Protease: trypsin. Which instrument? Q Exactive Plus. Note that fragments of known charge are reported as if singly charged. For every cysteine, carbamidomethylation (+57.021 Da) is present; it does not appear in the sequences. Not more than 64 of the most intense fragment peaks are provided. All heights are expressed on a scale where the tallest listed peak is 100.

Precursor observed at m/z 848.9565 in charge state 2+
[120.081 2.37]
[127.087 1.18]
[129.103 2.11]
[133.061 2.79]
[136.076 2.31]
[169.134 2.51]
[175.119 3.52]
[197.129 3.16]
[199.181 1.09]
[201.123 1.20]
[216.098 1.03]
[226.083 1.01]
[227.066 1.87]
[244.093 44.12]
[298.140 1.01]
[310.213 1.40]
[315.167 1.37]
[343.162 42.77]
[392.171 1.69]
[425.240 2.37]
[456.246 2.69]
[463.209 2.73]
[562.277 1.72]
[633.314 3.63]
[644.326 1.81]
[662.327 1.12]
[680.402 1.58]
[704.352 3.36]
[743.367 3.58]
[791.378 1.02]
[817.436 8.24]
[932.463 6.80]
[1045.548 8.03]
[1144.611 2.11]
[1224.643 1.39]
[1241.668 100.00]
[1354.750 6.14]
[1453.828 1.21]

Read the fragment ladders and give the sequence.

The precursor sits at m/z 848.9565 with charge 2+, so the neutral mass is 1695.898 Da.

y series | from C-terminus | start H2O + H+ (19.018):
y1 175.119: +156.101 = R
y3 392.171: +217.052 = possibly C(+57.02) + G (order not shown)
y4 463.209: +71.038 = A
y5 562.277: +99.068 = V
y6 633.314: +71.037 = A
y7 704.352: +71.038 = A
y8 817.436: +113.084 = L/I
y9 932.463: +115.027 = D
y10 1045.548: +113.085 = L/I
y11 1144.611: +99.063 = V
y12 1241.668: +97.057 = P
y13 1354.750: +113.082 = L/I
y14 1453.828: +99.078 = V
Going from the last y ion to the whole peptide (MH+): 243.08 = possibly D + Q, or E + N (order not shown)

b ions: N-terminus first, starting mass one proton (1.007):
b2 244.093: +243.086 = possibly D + Q, or E + N, or G + W (order not shown)
b3 343.162: +99.069 = V
b4 456.246: +113.084 = L/I

Putting the steps together: {243.086}VLPVLDLAAVA{217.052}R. This is not a full sequence. Each L may be isoleucine.

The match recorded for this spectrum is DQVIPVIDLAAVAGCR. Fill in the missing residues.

- DQ: calculated 243.086, observed 243.086
- GC(+57.02): calculated 217.052, observed 217.052
Peptide mass: 1695.898 Da (calculated).

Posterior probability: 99%
Marked peaks:
int PV-CO: 169.134
y1+: 175.119
int PV: 197.129
a2+: 216.098
b2-H2O+: 226.083
b2-NH3+: 227.066
b2+: 244.093
int VIP: 310.213
a3+: 315.167
b3+: 343.162
y3+: 392.171
int PVID: 425.240
b4+: 456.246
y4+: 463.209
y5+: 562.277
y6+: 633.314
y7+: 704.352
y8+: 817.436
y9+: 932.463
y10+: 1045.548
y11+: 1144.611
y12-NH3+: 1224.643
y12+: 1241.668
y13+: 1354.750
y14+: 1453.828